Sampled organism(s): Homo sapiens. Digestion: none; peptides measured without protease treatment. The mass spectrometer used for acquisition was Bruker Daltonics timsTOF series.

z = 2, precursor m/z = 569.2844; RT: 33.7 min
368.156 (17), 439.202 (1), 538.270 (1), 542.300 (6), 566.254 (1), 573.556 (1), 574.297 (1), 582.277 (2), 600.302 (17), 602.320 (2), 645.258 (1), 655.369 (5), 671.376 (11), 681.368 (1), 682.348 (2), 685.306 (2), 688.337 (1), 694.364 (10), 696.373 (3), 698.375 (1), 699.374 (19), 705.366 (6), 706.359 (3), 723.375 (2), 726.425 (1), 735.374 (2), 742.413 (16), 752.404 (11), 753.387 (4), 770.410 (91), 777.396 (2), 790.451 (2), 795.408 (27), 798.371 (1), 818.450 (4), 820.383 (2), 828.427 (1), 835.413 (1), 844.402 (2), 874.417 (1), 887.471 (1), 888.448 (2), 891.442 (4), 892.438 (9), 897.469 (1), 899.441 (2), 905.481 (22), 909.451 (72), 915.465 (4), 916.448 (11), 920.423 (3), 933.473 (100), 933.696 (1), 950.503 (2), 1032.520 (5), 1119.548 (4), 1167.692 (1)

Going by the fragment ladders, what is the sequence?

The precursor m/z of 569.2844 at charge 2+ translates to a neutral mass of 1136.554 Da.

Beginning at water plus a proton (19.018), read the y ions from the C-terminus:
y2 368.156: +349.138 = possibly W + Y
y4 538.270: +170.114 = possibly A + V, or G + L/I
y5 694.364: +156.094 = R
y6 795.408: +101.044 = T
y7 909.451: +114.043 = N
Remaining mass between the last y ion and MH+: 228.11 = possibly D + L/I, or E + V, or M + P

b series, read from the N-terminus, beginning at a proton (1.007):
b? 600.302: +599.295 = a stretch that the mass alone does not identify
b? 699.374: +99.072 = V
b? 770.410: +71.036 = A
b? 933.473: +163.063 = Y
MH+ less water exceeds the last b ion by 186.08, corresponding to W

Partial sequence: {228.11}NTRVAYW.

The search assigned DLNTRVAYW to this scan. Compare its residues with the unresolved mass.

228.11 Da is DL, whose residues add up to 228.111.
Its calculated mass is 1136.561 Da, and the precursor gives 1136.554.

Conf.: 0.99
Matched peaks: 368.156 [y2], 538.270 [y4], 600.302 [b5], 671.376 [a6], 681.368 [b6-H2O], 682.348 [b6-NH3], 694.364 [y5], 699.374 [b6], 742.413 [a7], 752.404 [b7-H2O], 753.387 [b7-NH3], 770.410 [b7], 777.396 [y6-H2O], 795.408 [y6], 891.442 [y7-H2O], 905.481 [a8], 909.451 [y7], 915.465 [b8-H2O], 916.448 [b8-NH3], 933.473 [b8]